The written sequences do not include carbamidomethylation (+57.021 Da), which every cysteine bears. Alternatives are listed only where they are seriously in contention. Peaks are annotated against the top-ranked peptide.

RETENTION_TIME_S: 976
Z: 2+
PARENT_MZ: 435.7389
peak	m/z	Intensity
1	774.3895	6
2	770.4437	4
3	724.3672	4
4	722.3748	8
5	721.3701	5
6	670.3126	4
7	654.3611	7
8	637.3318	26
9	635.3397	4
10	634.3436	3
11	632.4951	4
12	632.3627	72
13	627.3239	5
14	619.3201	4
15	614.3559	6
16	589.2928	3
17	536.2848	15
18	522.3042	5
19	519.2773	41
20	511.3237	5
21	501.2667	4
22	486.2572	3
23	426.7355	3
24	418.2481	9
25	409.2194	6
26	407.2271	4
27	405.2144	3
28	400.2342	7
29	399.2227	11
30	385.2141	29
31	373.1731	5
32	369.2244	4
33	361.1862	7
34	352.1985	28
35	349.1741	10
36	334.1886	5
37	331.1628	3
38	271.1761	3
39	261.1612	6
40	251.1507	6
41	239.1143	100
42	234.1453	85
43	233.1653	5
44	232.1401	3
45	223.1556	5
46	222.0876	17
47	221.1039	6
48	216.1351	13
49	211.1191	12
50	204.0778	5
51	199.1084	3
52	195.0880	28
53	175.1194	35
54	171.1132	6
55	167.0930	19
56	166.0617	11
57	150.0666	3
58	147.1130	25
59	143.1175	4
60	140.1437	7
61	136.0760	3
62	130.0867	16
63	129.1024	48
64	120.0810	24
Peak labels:
147.1130: y1
234.1453: y2
349.1741: y3
519.2773: y5
632.3627: y6
385.2141: y7^2+
239.1143: b2
352.1985: b3
409.2194: b4
522.3042: b5
637.3318: b6
724.3672: b7
129.1024: y1-H2O
130.0867: y1-NH3
216.1351: y2-H2O
331.1628: y3-H2O
501.2667: y5-H2O
614.3559: y6-H2O
221.1039: b2-H2O
334.1886: b3-H2O
619.3201: b6-H2O
211.1191: a2
426.7355: precursor-H2O^2+
143.1175: internal IG-CO
171.1132: internal IG
223.1556: internal HI-CO
251.1507: internal HI
373.1731: internal GLDS
399.2227: internal IGLD
Proposed peptide: THIGLDSK [confident]
Mods: none; Elemental formula: C37H63N11O13; Theoretical neutral mass: 869.4607 Da; Mass error: +2.9 ppm; Matched intensity: 67%; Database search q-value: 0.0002

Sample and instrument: The proteins underwent trypsin digestion. MS2 spectra: HCD, acquired on LTQ Orbitrap Elite.